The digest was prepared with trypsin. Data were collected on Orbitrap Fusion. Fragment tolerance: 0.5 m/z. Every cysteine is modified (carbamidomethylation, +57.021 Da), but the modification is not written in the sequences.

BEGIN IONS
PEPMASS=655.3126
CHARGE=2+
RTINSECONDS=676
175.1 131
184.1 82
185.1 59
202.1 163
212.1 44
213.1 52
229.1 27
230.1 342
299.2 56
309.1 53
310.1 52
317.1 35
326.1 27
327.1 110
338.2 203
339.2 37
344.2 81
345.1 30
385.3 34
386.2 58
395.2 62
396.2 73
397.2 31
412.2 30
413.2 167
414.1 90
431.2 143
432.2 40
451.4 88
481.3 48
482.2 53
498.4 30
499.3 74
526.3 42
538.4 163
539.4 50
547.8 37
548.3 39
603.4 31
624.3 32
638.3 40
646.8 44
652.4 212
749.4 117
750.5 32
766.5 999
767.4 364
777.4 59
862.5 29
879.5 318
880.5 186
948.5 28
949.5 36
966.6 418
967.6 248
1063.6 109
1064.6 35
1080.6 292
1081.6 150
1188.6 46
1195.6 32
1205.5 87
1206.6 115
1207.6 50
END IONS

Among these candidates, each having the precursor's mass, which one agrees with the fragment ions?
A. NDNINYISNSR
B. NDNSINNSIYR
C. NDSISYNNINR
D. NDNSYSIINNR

B fits best. Totals of matched b and y ions: 6 for A, 14 for B, 7 for C and 8 for D.

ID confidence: very strong, 99%
Peak assignments: 175.1 y1 | 202.1 a2 | 212.1 b2-H2O | 213.1 b2-NH3 | 230.1 b2 | 326.1 b3-H2O | 327.1 b3-NH3 | 338.2 y2 | 344.2 b3 | 413.2 b4-H2O | 431.2 b4 | 432.2 b4 M+1 | 451.4 y3 | 526.3 b5-H2O | 538.4 y4 | 539.4 y4 M+1 | 652.4 y5 | 749.4 y6-NH3 | 750.5 y6-NH3 M+1 | 766.5 y6 | 767.4 y6 M+1 | 862.5 y7-NH3 | 879.5 y7 | 880.5 y7 M+1 | 948.5 y8-H2O | 949.5 y8-NH3 | 966.6 y8 | 967.6 y8 M+1 | 1063.6 y9-NH3 | 1064.6 y9-NH3 M+1 | 1080.6 y9 | 1081.6 y9 M+1 | 1195.6 y10